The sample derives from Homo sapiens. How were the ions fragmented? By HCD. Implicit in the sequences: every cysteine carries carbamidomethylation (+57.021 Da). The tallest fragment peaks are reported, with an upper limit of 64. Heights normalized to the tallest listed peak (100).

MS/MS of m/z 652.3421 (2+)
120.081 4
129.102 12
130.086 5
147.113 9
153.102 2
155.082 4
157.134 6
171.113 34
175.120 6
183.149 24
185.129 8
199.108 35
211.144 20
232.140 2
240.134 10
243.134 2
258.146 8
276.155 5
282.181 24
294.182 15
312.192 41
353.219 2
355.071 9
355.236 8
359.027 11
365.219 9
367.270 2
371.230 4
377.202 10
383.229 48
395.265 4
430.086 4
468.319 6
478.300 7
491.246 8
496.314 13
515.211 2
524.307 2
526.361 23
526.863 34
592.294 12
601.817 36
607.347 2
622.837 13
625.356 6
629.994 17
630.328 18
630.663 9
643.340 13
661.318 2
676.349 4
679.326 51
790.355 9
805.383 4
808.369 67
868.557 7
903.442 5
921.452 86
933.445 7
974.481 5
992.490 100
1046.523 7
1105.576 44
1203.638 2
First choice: TPLALESTNTEK (99%)
Chemical formula: C55H94N14O22
Calculated mass: 1302.6667 Da
Error: +2.3 ppm
From protein: E3 ubiquitin-protein ligase HUWE1 (HUWE1, Q7Z6Z7)
Residues: 1722-1733
Order not shown by the fragments: none
Assignments: 147.113 = y1; 276.155 = y2; 377.202 = y3; 491.246 = y4; 592.294 = y5; 679.326 = y6; 808.369 = y7; 921.452 = y8; 992.490 = y9; 1105.576 = y10; 601.817 = y11^2; 199.108 = b2; 312.192 = b3; 383.229 = b4; 496.314 = b5; 625.356 = b6; 129.102 = y1-18; 130.086 = y1-17; 258.146 = y2-18; 661.318 = y6-18; 790.355 = y7-18; 903.442 = y8-18; 974.481 = y9-18; 294.182 = b3-18; 365.219 = b4-18; 478.300 = b5-18; 607.347 = b6-18; 171.113 = a2; 355.236 = a4; 468.319 = a5; 643.340 = prec-18^2; 157.134 = LA-28 internal; 183.149 = PL-28 internal; 185.129 = LA internal; 211.144 = PL internal; 243.134 = LE internal; 282.181 = PLA internal; 395.265 = PLAL internal; 524.307 = PLALE internal